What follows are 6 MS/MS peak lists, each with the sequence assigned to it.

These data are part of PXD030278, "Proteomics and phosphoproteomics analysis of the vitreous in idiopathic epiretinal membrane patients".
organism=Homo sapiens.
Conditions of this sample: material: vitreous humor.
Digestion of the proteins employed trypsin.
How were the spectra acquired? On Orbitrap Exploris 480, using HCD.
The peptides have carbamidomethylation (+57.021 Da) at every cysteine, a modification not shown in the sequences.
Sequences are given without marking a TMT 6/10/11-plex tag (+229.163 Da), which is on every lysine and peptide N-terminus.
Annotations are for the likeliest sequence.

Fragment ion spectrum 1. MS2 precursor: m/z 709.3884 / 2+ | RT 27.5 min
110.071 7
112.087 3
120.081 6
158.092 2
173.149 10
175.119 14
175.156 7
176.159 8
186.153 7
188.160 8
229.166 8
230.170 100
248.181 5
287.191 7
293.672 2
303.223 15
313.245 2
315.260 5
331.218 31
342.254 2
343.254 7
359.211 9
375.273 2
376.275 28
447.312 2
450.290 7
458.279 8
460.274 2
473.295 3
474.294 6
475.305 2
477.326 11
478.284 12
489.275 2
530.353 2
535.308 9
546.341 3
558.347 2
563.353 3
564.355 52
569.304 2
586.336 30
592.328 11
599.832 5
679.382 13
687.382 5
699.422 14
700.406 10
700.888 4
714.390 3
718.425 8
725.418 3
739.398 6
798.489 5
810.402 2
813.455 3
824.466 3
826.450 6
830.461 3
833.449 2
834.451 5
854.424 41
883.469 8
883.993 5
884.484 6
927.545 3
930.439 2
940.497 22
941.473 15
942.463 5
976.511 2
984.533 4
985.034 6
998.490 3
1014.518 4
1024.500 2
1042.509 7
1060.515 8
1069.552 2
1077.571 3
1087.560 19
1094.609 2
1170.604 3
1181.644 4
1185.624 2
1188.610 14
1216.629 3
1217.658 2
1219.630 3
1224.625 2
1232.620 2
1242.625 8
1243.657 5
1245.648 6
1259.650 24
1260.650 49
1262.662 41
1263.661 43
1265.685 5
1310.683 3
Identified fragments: 376.275 is y1 +K, 477.326 is y2 +T, 564.355 is y3 +S, 679.382 is y4 +D, 826.450 is y5 +F, 883.469 is y6 +G, 940.497 is y7 +G, 1087.560 is y8 +F, 331.218 is b1 +T, 478.284 is b2 +F, 535.308 is b3 +G, 592.328 is b4 +G, 739.398 is b5 +F, 854.424 is b6 +D, 1042.509 is b8 +ST, 546.341 is y3-18, 1069.552 is y8-18, 460.274 is b2-18, 1024.500 is b8-18, 303.223 is a1, 450.290 is a2, 120.081 is imm(F), 230.170 is cleaved tag
Likeliest peptide: TFGGFDSTK
Reliability: 99%
Error: -2.3 ppm; Cleavages seen: 8 of 8; Protein: Semaphorin-3A (SEMA3A, Q14563); Measured neutral mass: 1416.762 Da

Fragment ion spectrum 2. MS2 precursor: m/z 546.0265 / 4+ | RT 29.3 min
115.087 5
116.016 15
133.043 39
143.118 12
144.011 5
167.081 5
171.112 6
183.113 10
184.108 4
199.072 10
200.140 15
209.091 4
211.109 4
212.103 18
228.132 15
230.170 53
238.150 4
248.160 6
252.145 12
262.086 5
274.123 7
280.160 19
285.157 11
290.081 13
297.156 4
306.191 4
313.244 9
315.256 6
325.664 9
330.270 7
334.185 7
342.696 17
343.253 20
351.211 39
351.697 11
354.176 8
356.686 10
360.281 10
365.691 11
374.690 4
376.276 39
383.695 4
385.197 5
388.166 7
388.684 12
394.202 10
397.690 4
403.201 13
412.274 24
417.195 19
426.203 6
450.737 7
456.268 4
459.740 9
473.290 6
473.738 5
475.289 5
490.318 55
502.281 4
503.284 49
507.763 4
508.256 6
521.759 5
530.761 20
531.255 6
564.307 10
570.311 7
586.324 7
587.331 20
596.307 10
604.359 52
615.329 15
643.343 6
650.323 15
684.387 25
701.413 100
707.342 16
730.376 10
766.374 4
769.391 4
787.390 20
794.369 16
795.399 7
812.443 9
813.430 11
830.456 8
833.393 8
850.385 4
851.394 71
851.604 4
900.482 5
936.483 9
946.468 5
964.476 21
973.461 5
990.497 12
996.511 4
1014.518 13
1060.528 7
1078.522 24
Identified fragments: 376.276 is y1 +K, 490.318 is y2 +N, 604.359 is y3 +N, 701.413 is y4 +P, 351.211 is y4^2, 830.456 is y5 +E, 343.253 is b1 +L, 503.284 is b2 +C, 650.323 is b3 +M(ox), 707.342 is b4 +G, 794.369 is b5 +S, 851.394 is b6 +G, 964.476 is b7 +L, 1078.522 is b8 +N, 473.290 is y2-17, 587.331 is y3-17, 684.387 is y4-17, 342.696 is y4-17^2, 812.443 is y5-18, 813.430 is y5-17, 973.461 is y6-17, 586.324 is b3-64, 643.343 is b4-64, 730.376 is b5-64, 787.390 is b6-64, 900.482 is b7-64, 946.468 is b7-18, 1014.518 is b8-64, 315.256 is a1, 475.289 is a2, 766.374 is a5, 936.483 is a7, 143.118 is internal GL-28, 171.112 is internal GL, 184.108 is internal PN-28, 200.140 is internal LN-28, 212.103 is internal PN, 228.132 is internal LN, 262.086 is internal CE-28, 274.123 is internal LC, 285.157 is internal GLN, 290.081 is internal CE, 388.166 is internal NLC, 133.043 is imm(C(cam)), 230.170 is cleaved tag
Likeliest peptide: LCM(ox)GSGLNLCEPNNK
Reliability: 99%
Error: -1.1 ppm; Cleavages seen: 13 of 14; Protein: Serotransferrin (TF, P02787); Measured neutral mass: 2180.077 Da

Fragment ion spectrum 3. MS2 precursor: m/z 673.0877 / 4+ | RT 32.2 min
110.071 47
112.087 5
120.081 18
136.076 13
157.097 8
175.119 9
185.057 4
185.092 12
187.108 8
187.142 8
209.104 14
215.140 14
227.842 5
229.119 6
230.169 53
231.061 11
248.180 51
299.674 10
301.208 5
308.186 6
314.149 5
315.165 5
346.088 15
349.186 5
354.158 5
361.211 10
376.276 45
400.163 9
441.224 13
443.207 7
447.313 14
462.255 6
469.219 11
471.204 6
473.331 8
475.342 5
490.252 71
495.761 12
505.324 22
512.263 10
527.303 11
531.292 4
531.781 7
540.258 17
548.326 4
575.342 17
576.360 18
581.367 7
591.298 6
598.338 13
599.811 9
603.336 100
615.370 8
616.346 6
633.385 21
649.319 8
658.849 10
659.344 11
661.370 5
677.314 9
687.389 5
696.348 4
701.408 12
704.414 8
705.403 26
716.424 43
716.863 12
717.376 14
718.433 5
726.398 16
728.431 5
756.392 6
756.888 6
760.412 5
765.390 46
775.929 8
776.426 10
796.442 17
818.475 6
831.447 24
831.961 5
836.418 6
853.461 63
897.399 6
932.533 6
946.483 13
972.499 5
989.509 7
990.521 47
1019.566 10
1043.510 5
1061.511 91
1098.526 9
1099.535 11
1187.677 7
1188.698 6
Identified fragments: 376.276 is y1 +K, 505.324 is y2 +E, 633.385 is y3 +Q, 796.442 is y4 +Y, 853.461 is y5 +G, 990.521 is y6 +H, 495.761 is y6^2, 531.292 is y7^2 +A, 599.811 is y8^2 +H, 716.863 is y10^2 +SF, 765.390 is y11^2 +P, 696.348 is y16^3, 361.211 is b1 +M, 490.252 is b2 +E, 603.336 is b3 +I, 716.424 is b4 +I, 831.447 is b5 +D, 946.483 is b6 +D, 1061.511 is b7 +D, 615.370 is y3-18, 616.346 is y3-17, 308.186 is y3-18^2, 972.499 is y6-18, 591.298 is y8-17^2, 756.392 is y11-18^2, 756.888 is y11-17^2, 1043.510 is b7-18, 462.255 is a2, 575.342 is a3, 157.097 is internal PS-28, 185.092 is internal PS, 209.104 is internal HA, 229.119 is internal ID, 231.061 is internal DD, 346.088 is internal DDD, 443.207 is internal SFHA, 469.219 is internal PSFH, 540.258 is internal PSFHA, 677.314 is internal PSFHAH, 110.071 is imm(H), 120.081 is imm(F), 136.076 is imm(Y), 230.169 is cleaved tag
Likeliest peptide: MEIIDDDVPSFHAHGYQEK
Reliability: 99%
Error: -1.6 ppm; Cleavages seen: 17 of 18; Protein: Beta-crystallin B2 (CRYBB2, P43320); Measured neutral mass: 2688.322 Da

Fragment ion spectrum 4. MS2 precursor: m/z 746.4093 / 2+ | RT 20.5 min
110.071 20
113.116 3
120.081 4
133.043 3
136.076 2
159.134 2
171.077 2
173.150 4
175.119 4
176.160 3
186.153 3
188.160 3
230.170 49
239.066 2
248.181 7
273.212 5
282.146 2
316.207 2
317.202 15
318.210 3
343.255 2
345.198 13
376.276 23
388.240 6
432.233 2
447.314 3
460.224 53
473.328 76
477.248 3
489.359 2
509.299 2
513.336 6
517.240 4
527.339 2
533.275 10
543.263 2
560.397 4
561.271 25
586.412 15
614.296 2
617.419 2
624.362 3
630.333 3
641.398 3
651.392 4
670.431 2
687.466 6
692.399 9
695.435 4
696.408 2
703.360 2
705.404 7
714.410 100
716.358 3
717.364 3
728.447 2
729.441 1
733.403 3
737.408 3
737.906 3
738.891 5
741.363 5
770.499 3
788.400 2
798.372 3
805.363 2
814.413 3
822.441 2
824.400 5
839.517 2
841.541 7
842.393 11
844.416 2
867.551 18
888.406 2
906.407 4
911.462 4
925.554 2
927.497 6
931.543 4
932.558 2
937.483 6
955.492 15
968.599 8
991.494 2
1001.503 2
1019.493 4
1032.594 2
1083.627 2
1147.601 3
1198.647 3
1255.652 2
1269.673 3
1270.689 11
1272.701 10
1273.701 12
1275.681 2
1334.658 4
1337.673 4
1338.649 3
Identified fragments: 376.276 is y1 +K, 473.328 is y2 +P, 586.412 is y3 +L, 687.466 is y4 +T, 931.543 is y6 +PM(ox), 1032.594 is y7 +T, 345.198 is b1 +D, 460.224 is b2 +D, 561.271 is b3 +T, 805.363 is b5 +PM(ox), 906.407 is b6 +T, 1019.493 is b7 +L, 670.431 is y4-17, 770.499 is y5-64, 867.551 is y6-64, 968.599 is y7-64, 1083.627 is y8-64, 543.263 is b3-18, 741.363 is b5-64, 888.406 is b6-18, 955.492 is b7-64, 317.202 is a1, 432.233 is a2, 533.275 is a3, 991.494 is a7, 714.410 is parent-64^2, 737.408 is parent-18^2, 230.170 is cleaved tag, 737.906 is parent-18^2 iso1
Likeliest peptide: DDTPM(ox)TLPK
Reliability: 99%
Error: -1.1 ppm; Cleavages seen: 7 of 8; Protein: Amyloid beta precursor like protein 1 (APLP1, P51693); Measured neutral mass: 1490.804 Da

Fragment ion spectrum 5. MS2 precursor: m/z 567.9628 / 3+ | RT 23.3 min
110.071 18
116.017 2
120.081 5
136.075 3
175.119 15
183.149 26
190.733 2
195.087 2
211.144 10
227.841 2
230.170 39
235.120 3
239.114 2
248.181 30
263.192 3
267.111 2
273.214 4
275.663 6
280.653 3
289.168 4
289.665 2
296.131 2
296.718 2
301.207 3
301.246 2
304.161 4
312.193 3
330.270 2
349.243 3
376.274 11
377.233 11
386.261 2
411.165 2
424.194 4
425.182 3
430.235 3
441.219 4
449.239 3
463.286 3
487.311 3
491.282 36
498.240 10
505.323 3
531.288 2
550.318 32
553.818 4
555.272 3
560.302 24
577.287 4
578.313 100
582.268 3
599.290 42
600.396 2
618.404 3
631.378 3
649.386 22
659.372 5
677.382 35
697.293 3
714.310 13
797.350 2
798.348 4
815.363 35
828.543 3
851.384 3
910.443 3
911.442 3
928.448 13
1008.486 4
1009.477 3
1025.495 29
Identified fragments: 175.119 is y1 +R, 304.161 is y2 +E, 441.219 is y3 +H, 498.240 is y4 +G, 599.290 is y5 +T, 714.310 is y6 +D, 815.363 is y7 +T, 928.448 is y8 +L, 1025.495 is y9 +P, 377.233 is b1 +F, 491.282 is b2 +N, 578.313 is b3 +S, 677.382 is b4 +V, 424.194 is y3-17, 582.268 is y5-17, 697.293 is y6-17, 797.350 is y7-18, 910.443 is y8-18, 560.302 is b3-18, 659.372 is b4-18, 349.243 is a1, 463.286 is a2, 550.318 is a3, 649.386 is a4, 183.149 is internal PL-28, 195.087 is internal GH, 211.144 is internal PL, 239.114 is internal HE-28, 267.111 is internal HE, 312.193 is internal PLT, 110.071 is imm(H), 120.081 is imm(F), 230.170 is cleaved tag, 911.442 is y8-18 iso1
Likeliest peptide: FNSVPLTDTGHER
Reliability: 99%
Error: -1.1 ppm; Cleavages seen: 12 of 12; Protein: Macrophage colony-stimulating factor 1 (CSF1, P09603); Measured neutral mass: 1700.867 Da

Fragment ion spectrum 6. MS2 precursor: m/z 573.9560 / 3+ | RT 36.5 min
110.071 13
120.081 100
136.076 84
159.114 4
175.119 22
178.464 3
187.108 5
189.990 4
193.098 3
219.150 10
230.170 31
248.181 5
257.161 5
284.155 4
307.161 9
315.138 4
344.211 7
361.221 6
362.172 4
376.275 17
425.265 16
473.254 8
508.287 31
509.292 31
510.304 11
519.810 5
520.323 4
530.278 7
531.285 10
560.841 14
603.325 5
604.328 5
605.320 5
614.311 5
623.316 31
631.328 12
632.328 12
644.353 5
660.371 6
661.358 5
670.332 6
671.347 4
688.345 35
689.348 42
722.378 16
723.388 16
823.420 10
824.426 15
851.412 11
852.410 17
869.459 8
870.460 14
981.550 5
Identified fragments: 175.119 is y1 +R, 361.221 is y3 +SV, 508.287 is y4 +F, 623.316 is y5 +D, 722.378 is y6 +V, 869.459 is y7 +F, 344.211 is b2 +GG, 473.254 is b3 +E, 530.278 is b4 +G, 631.328 is b5 +T, 688.345 is b6 +G, 851.412 is b7 +Y, 257.161 is y2-17, 852.410 is y7-17, 670.332 is b6-18, 823.420 is a7, 159.114 is internal SV-28, 187.108 is internal SV, 362.172 is internal FVD, 120.081 is imm(F), 136.076 is imm(Y), 230.170 is cleaved tag
Likeliest peptide: GGEGTGYFVDFSVR
Reliability: 99%
Error: -0.3 ppm; Cleavages seen: 11 of 13; Protein: Histidine-rich glycoprotein (HRG, P04196); Measured neutral mass: 1718.846 Da